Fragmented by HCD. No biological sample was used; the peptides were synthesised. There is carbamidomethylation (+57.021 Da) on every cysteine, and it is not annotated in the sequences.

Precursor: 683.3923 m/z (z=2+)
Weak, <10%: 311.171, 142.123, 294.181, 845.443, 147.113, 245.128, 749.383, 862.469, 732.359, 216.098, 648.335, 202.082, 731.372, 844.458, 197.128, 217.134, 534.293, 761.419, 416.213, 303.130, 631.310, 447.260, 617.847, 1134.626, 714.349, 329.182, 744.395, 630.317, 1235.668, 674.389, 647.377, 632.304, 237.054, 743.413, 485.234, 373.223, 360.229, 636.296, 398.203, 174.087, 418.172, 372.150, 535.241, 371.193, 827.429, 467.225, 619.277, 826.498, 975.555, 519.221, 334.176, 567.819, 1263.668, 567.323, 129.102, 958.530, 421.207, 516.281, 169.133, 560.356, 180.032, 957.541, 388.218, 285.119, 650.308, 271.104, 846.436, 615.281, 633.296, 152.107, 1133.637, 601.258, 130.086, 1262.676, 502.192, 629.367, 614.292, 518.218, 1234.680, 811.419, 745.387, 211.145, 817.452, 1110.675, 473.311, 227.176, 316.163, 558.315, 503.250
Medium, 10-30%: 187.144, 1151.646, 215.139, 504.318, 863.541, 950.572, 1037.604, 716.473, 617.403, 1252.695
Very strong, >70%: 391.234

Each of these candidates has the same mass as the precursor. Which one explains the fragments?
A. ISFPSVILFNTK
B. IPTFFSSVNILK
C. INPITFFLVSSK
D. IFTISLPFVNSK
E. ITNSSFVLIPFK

E, i.e. ITNSSFVLIPFK. The matched b and y ions number 2 for A, 3 for B, 2 for C, 3 for D and 18 for E.

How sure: 0.99
Labelled peaks: 129.102 is y1-H2O | 130.086 is y1-NH3 | 147.113 is y1 | 174.087 is int. NS-CO | 187.144 is a2 | 197.128 is b2-H2O | 202.082 is int. NS | 211.145 is int. IP | 215.139 is b2 | 216.098 is int. TN | 217.134 is int. PF-CO | 227.176 is int. LI | 245.128 is int. PF | 285.119 is int. TNS-H2O | 294.181 is y2 | 303.130 is int. TNS | 311.171 is b3-H2O | 316.163 is int. SFV-H2O | 329.182 is b3 | 334.176 is int. SFV | 360.229 is int. FVL | 373.223 is y3-H2O | 388.218 is a4 | 391.234 is y3 | 398.203 is b4-H2O | 416.213 is b4 | 421.207 is int. SSFV | 447.260 is int. SFVL | 473.311 is int. FVLI | 485.234 is b5-H2O | 503.250 is b5 | 504.318 is y4 | 567.323 is y10-H2O++ | 567.819 is y10-NH3++ | 617.403 is y5 | 617.847 is y11-H2O++ | 632.304 is b6-H2O | 674.389 is p-H2O++ | 716.473 is y6 | 731.372 is b7-H2O | 732.359 is b7-NH3 | 749.383 is b7 | 844.458 is b8-H2O | 845.443 is b8-NH3 | 862.469 is b8 | 863.541 is y7 | 950.572 is y8 | 957.541 is b9-H2O | 958.530 is b9-NH3 | 975.555 is b9 | 1037.604 is y9 | 1133.637 is y10-H2O | 1134.626 is y10-NH3 | 1151.646 is y10 | 1234.680 is y11-H2O | 1235.668 is y11-NH3 | 1252.695 is y11